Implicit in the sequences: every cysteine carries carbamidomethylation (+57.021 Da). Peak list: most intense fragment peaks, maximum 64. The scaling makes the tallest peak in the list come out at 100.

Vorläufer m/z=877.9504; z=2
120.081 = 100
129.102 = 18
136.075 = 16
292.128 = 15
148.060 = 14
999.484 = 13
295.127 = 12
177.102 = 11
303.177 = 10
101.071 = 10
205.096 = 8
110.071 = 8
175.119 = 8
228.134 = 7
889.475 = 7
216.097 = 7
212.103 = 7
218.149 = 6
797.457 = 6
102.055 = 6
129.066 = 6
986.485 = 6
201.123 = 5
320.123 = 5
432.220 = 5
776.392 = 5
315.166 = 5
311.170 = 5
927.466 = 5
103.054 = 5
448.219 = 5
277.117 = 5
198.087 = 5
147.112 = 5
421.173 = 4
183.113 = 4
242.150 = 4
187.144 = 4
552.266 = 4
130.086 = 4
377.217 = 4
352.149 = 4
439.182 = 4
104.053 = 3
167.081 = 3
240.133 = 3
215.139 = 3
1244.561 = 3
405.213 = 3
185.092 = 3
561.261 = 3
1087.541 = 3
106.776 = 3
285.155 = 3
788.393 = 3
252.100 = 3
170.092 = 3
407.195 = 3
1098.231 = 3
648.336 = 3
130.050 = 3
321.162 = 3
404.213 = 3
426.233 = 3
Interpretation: YGVQLSQIQSVISGFE - 0.99
PTMs: none
Formula: C79H123N19O26
Monoisotopic mass: 1753.8887 Da
Intensity explained: 61%
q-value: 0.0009
Protein: Keratin, type I cytoskeletal 19 (Krt19, P19001)
Neutral mass: 1753.886 Da
Termini: one end was not made by the enzyme
Order taken from the database: Y1-Q4, L5-S6, Q9-V11
Peaks accounted for:
| m/z | ion |
|---|---|
| 101.071 | imm. Q |
| 102.055 | imm. E |
| 120.081 | imm. F |
| 130.050 | y1-H2O |
| 136.075 | imm. Y |
| 148.060 | y1 |
| 177.102 | int GF-CO |
| 183.113 | int LS-H2O |
| 198.087 | int SQ-H2O |
| 201.123 | int LS |
| 205.096 | int GF |
| 216.097 | int SQ |
| 228.134 | int VQ |
| 242.150 | int QL |
| 277.117 | y2-H2O |
| 285.155 | int GVQ |
| 292.128 | int SGF |
| 295.127 | y2 |
| 315.166 | int QSV |
| 352.149 | y3 |
| 405.213 | int ISGF |
| 421.173 | y4-H2O |
| 439.182 | y4 |
| 448.219 | b4 |
| 552.266 | y5 |
| 648.336 | b6 |
| 776.392 | b7 |
| 889.475 | b8 |
| 1087.541 | b10-NH3 |

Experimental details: The sample was prepared from Mus musculus. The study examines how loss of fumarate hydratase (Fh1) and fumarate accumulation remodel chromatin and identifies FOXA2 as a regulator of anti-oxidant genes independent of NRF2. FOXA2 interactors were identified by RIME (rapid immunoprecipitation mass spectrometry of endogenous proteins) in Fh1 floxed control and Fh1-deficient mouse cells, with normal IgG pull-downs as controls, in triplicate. Digestion was done with trypsin. Instrument = Q Exactive HF; fragmentation = HCD.